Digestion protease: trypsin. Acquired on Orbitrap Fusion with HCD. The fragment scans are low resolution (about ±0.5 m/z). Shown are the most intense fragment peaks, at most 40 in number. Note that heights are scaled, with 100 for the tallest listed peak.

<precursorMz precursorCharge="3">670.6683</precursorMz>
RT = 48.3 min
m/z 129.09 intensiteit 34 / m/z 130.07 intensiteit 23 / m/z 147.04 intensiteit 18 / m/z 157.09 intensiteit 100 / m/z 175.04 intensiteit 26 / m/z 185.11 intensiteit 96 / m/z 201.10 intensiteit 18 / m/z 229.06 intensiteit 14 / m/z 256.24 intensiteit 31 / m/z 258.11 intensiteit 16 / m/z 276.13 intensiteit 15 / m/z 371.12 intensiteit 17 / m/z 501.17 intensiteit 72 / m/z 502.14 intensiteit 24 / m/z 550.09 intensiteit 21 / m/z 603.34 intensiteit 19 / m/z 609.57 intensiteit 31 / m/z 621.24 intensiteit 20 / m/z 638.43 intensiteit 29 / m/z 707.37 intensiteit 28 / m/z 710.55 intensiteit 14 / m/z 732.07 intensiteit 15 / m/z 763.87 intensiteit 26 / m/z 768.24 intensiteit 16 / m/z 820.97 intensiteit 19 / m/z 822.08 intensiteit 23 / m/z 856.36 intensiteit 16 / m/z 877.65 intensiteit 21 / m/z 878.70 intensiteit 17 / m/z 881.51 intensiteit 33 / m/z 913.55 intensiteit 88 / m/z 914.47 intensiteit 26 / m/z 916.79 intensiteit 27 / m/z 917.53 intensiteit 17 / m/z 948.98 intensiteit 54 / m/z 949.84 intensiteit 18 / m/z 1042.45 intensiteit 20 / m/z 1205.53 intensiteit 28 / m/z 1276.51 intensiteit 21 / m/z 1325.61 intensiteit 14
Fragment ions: {"147.04": "y1", "276.13": "y2", "501.17": "y4", "638.43": "y5", "856.36": "y7", "1042.45": "y8", "1205.53": "y9", "603.34": "y9 2+", "1276.51": "y10", "707.37": "y11 2+", "763.87": "y12 2+", "913.55": "y15 2+", "609.57": "y15 3+", "948.98": "y16 2+", "185.11": "b2", "256.24": "b3", "129.09": "y1-H2O", "258.11": "y2-H2O", "621.24": "y5-NH3", "157.09": "a2", "502.14": "y4 isotope"}
Peptide: LAALDLHAYWM(ox)AHPQEK
Certainty: 0.99
Other candidates: n/a
PTMs: oxidation on M11
Molecular formula: C92H136N24O25S
Theoretical neutral mass: 2008.9829 Da
Precursor mass error: +0.1 ppm
Backbone bonds with an ion: 13 of 16
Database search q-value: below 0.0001
Residues the ladder does not order: L4-D5, M11-A12, P14-Q15